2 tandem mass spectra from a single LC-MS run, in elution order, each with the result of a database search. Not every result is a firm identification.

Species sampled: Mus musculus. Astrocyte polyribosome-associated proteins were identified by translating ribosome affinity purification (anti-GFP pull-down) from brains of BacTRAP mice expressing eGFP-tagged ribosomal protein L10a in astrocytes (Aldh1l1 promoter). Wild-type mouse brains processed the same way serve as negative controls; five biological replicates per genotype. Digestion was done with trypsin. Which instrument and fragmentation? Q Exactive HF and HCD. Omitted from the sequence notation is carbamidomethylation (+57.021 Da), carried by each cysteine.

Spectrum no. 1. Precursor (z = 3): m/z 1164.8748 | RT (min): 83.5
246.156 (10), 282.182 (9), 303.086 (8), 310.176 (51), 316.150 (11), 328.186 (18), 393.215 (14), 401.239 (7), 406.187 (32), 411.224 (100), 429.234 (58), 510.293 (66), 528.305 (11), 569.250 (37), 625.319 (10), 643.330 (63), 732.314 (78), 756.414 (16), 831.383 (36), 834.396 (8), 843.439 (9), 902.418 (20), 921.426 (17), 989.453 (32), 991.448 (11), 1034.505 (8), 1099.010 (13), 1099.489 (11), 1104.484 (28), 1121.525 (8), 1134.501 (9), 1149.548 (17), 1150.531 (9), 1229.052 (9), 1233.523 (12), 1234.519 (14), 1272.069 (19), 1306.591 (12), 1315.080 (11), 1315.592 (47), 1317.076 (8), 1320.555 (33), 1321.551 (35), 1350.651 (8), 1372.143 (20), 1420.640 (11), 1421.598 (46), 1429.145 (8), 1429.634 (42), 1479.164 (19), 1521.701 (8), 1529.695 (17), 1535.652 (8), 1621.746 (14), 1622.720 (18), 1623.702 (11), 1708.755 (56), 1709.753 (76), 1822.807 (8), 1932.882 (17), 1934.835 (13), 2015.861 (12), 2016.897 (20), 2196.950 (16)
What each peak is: 246.156 -> y2, 406.187 -> y3, 569.250 -> y4, 732.314 -> y5, 831.383 -> y6, 902.418 -> y7, 989.453 -> y8, 1104.484 -> y9, 1233.523 -> y10, 1320.555 -> y11, 1421.598 -> y12, 1372.143 -> b26-NH3++, 316.150 -> internal TVD, 429.234 -> internal LTVD, 1234.519 -> y10 13C, 1321.551 -> y11 13C
Top hit: ATLTVDKSSSTAYM(ox)ELRSLTSEDSAVYYCAR at M+1
Confidence: more likely than not, 65%
Alternatives: ATLTVDKSSSATYM(ox)ELRSLTSEDSAVYYCAR at M+1 (less likely, 25%)
More than one peptide fits the precursor and some of the fragments.
Observed mass: 3491.603 Da (M+1 peak)

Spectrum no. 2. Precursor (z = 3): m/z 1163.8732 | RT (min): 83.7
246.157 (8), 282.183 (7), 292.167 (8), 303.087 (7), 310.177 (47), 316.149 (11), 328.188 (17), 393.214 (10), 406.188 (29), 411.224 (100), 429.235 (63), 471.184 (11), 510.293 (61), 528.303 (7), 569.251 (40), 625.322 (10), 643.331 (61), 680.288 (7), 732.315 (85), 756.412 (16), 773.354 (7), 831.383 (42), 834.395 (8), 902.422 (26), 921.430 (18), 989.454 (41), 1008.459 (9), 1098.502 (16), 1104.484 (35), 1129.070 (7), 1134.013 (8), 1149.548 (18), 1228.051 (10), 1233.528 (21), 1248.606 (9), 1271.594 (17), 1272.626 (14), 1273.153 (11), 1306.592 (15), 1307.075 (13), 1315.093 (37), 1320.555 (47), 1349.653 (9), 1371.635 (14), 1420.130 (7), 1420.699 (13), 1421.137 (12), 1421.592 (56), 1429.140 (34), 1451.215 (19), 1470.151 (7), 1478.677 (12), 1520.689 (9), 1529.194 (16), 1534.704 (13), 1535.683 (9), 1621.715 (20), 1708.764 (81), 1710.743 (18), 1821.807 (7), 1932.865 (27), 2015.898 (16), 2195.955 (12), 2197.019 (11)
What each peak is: 246.157 -> y2, 406.188 -> y3, 569.251 -> y4, 732.315 -> y5, 831.383 -> y6, 902.422 -> y7, 989.454 -> y8, 1104.484 -> y9, 1233.528 -> y10, 1320.555 -> y11, 1421.592 -> y12, 1621.715 -> y14, 328.188 -> b3, 429.235 -> b4, 310.177 -> b3-H2O, 411.224 -> b4-H2O
Top hit: (ac)-ATLTADKSSSTAYMELRSLTSEDSAVYYCAR
Confidence: highly likely, 85%
Mods: acetylation on the N-terminus
Intensity explained: 47%
Bond coverage: 14 of 30
Observed mass: 3488.598 Da